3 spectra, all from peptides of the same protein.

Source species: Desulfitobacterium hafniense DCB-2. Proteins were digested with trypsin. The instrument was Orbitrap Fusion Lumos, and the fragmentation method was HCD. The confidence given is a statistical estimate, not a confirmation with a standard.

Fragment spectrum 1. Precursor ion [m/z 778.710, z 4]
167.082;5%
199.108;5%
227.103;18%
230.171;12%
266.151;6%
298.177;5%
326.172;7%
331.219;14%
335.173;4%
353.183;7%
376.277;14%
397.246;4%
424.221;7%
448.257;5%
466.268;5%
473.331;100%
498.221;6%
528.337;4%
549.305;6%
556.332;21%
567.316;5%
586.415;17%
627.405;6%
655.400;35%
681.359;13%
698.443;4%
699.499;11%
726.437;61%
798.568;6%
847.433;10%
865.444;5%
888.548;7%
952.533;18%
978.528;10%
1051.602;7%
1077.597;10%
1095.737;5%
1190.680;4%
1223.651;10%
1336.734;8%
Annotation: 199.108 int(PE-28), 227.103 int(PE), 230.171 whole tag, 266.151 int(PPA), 298.177 int(PSL), 326.172 int(PEV), 331.219 b1, 353.183 int(PPAS), 376.277 y1, 397.246 int(PSLV), 466.268 int(PPASI), 473.331 y2, 498.221 int(PEVN[+0.9840]G), 528.337 a4, 556.332 b4, 567.316 int(PPASIT), 586.415 y3, 627.405 a5, 655.400 b5, 698.443 a6, 699.499 y4, 726.437 b6, 798.568 y5, 888.548 y15(2+), 952.533 b8, 1051.602 b9, 1095.737 y8, 1223.651 b11, 1336.734 b12
First choice: [+229.1629]-TPGAVAPEVN[+0.9840]GLPPASITNPSLVIIPK[+229.1629] - strong, 95%

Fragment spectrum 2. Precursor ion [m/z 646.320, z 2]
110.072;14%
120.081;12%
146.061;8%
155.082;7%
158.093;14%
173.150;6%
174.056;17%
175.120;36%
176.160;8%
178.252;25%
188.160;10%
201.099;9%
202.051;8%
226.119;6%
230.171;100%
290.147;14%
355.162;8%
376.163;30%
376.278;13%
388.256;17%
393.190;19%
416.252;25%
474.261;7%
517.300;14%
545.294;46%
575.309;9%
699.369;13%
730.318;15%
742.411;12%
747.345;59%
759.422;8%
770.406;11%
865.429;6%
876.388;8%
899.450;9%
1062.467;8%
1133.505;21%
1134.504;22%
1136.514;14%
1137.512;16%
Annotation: 155.082 int(PG), 158.093 y1-17, 175.120 y1, 226.119 int(PGA), 230.171 whole tag, 355.162 int(EPGA), 376.163 y2-17, 388.256 a1, 393.190 y2, 416.252 b1, 517.300 a2, 545.294 b2, 699.369 b4, 730.318 y6-17, 742.411 a5, 747.345 y6, 770.406 b5, 876.388 y7, 899.450 b6
First choice: [+229.1629]-WEPGAEW[+31.9898]R - strong, 90%

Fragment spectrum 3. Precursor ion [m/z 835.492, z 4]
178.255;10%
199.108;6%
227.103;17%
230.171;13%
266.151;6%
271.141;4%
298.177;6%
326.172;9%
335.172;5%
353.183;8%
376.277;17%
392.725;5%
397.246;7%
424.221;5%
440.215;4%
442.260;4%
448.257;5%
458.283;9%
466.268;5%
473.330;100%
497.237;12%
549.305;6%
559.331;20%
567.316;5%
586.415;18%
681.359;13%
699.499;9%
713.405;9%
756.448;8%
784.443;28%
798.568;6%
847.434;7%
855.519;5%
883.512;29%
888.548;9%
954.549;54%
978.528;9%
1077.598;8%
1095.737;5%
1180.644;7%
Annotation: 199.108 int(TP), 227.103 int(PE), 230.171 whole tag, 266.151 int(PPA), 271.141 int(VNG), 298.177 int(PSL), 326.172 int(PEV), 353.183 int(PPAS), 376.277 y1, 392.725 b5(2+), 397.246 int(PSLV), 440.215 int(PEVN), 442.260 b6(2+), 458.283 b1, 466.268 int(PPASI), 473.330 y2, 497.237 int(PEVNG), 559.331 b2, 567.316 int(PPASIT), 586.415 y3, 699.499 y4, 713.405 b4, 756.448 a5, 784.443 b5, 798.568 y5, 855.519 a6, 883.512 b6, 888.548 y15(2+), 954.549 b7, 1095.737 y8, 1180.644 b9
First choice: [+229.1629]-K[+100.0160]TPGAVAPEVNGLPPASITNPSLVIIPK[+229.1629] - strong, 90%

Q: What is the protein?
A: 4Fe-4S ferredoxin iron-sulfur binding domain protein (Dhaf_3360, B8G2M8).

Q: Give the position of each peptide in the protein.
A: WEPGAEWR (76-83), KTPGAVAPEVNGLPPASITNPSLVIIPK (196-223), TPGAVAPEVNGLPPASITNPSLVIIPK (197-223).

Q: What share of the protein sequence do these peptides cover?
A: The peptides include 36 of the 224 residues of the protein (16%).